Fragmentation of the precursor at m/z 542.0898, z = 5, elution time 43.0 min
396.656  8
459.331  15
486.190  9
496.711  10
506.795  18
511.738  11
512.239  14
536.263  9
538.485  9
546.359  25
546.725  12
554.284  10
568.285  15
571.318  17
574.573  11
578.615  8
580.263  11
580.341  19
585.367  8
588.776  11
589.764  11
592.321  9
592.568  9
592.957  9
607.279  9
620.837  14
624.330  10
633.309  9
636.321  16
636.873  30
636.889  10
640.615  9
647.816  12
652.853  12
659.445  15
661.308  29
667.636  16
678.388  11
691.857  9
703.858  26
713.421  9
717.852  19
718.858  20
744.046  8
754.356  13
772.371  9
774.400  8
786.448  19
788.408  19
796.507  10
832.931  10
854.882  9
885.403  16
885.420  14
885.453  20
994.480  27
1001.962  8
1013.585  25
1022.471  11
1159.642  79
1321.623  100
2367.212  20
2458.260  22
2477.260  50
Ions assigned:
y4	459.331
y9 2+	506.795
b8 2+	511.738
b8 2+ M+1	512.239
prec-H2O 5+	538.485
y5	546.359
b9 2+	568.285
y10-H2O 2+	571.318
y11 2+	636.873
y6	659.445
b11 2+	661.308
y13-NH3 2+	713.421
b12 2+	717.852
b13 2+	774.400
y14 2+	786.448
y7	796.507
b7	885.403
a8	994.480
b8	1022.471
y10	1159.642
b11	1321.623
y21-NH3	2477.260
Peptide call: VIQHEYDHIEGILFTDHLSALKK
P(correct): 99%
Mods: none
Elemental formula: C124H192N32O36
Monoisotopic mass: 2705.4177 Da
Precursor error: -1.9 ppm
Cleavages seen: 11 of 22
From protein: Peptide deformylase (def, A0A3M7LC50)
Position in protein: 143-165
Taxon: Chryseobacterium nematophagum
Observed mass: 2705.413 Da
Residues whose order the peaks leave open: V1-D7, E10-G11, T15-D16, A20-K23

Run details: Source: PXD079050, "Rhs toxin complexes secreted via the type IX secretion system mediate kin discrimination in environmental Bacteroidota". The biological material was derived from Chryseobacterium nematophagum. Recorded for this sample: material: culture supernatant (secreted proteins); time: overnight culture; extract: TCA precipitation. Protease: trypsin. Which instrument? timsTOF HT.